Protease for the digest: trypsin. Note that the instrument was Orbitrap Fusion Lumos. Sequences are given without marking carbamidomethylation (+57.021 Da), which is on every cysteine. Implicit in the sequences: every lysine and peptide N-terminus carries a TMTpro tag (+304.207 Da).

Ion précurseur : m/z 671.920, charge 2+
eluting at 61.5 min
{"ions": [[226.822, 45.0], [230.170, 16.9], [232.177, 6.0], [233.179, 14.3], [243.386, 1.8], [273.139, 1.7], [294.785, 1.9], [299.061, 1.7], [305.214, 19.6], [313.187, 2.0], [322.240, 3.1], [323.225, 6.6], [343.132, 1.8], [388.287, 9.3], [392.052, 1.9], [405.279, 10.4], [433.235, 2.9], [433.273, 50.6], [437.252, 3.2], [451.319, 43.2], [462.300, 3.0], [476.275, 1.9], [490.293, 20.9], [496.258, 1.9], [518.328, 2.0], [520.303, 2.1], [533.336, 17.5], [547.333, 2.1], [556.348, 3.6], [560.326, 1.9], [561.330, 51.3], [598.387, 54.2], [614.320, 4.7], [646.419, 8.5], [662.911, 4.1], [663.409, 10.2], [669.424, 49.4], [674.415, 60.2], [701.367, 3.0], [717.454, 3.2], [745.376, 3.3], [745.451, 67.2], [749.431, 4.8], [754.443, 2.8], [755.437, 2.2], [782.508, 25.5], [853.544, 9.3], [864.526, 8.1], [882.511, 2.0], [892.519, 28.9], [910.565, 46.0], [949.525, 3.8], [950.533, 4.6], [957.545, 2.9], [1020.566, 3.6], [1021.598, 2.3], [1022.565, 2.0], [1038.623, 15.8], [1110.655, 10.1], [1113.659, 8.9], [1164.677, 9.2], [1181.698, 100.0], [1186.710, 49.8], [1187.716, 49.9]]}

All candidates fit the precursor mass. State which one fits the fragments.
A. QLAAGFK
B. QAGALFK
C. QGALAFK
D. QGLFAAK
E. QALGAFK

Select C (QGALAFK). Ion matches (b and y): 6 for A, 8 for B, 12 for C, 6 for D and 8 for E.

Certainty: 0.99
Fragment assignments: tag ion = 305.214, int GALA = 313.187, a1 = 405.279, b1 = 433.273, y1 = 451.319, a2 = 462.300, b2 = 490.293, a3 = 533.336, b3 = 561.330, y2 = 598.387, a4 = 646.419, precursor-H2O++ = 662.911, precursor-NH3++ = 663.409, y3 = 669.424, b4 = 674.415, a5 = 717.454, b5 = 745.451, y4 = 782.508, y5 = 853.544, a6 = 864.526, b6 = 892.519, y6 = 910.565